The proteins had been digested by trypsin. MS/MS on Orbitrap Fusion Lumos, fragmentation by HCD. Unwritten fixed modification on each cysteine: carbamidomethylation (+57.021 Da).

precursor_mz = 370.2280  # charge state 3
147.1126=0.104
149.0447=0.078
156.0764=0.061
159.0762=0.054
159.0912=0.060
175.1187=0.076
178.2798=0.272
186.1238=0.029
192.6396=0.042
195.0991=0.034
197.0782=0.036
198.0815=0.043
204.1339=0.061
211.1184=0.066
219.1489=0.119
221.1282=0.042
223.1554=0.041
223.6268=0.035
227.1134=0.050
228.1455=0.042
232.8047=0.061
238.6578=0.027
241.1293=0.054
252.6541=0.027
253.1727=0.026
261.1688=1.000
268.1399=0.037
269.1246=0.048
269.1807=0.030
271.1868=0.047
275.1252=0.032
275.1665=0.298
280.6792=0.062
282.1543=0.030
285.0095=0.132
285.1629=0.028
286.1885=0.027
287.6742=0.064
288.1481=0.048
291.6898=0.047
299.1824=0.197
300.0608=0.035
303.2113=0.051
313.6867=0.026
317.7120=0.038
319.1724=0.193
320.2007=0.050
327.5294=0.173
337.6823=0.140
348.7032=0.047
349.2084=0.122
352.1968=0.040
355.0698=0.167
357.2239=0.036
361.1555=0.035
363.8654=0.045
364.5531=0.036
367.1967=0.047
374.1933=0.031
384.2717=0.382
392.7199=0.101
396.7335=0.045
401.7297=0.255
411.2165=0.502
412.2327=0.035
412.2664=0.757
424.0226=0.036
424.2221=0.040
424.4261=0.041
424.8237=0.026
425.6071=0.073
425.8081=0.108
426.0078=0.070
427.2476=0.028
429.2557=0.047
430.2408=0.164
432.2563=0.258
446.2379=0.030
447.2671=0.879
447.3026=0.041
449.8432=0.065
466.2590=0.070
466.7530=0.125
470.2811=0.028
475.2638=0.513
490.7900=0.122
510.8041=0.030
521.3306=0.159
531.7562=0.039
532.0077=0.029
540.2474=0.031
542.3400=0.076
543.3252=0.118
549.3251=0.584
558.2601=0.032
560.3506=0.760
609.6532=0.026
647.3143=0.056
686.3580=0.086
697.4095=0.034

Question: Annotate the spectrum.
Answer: 147.11 = y1; 186.12 = y2-H2O; 204.13 = y2; 211.12 = b2-NH3; 228.15 = b2; 271.19 = a3; 275.17 = b5²⁺; 280.68 = y5²⁺; 282.15 = b3-NH3; 299.18 = b3; 349.21 = y6²⁺; 357.22 = int(ISR); 364.55 = prec-NH3³⁺; 384.27 = a4; 412.27 = b4; 429.26 = y4-H2O; 430.24 = y4-NH3; 447.27 = y4; 510.80 = y9-NH3²⁺; 521.33 = a5; 542.34 = y5-H2O; 543.33 = y5-NH3; 549.33 = b5; 560.35 = y5; 697.41 = y6

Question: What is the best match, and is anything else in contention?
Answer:
- ARALHISRGK, 0.99

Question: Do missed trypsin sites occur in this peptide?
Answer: 2 found, after R2 and R8.

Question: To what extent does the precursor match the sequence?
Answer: The calculated m/z equals 370.2281; accordingly, the error equals -0.3 ppm.

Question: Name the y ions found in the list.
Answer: y1, y2, y4, y5 and y6.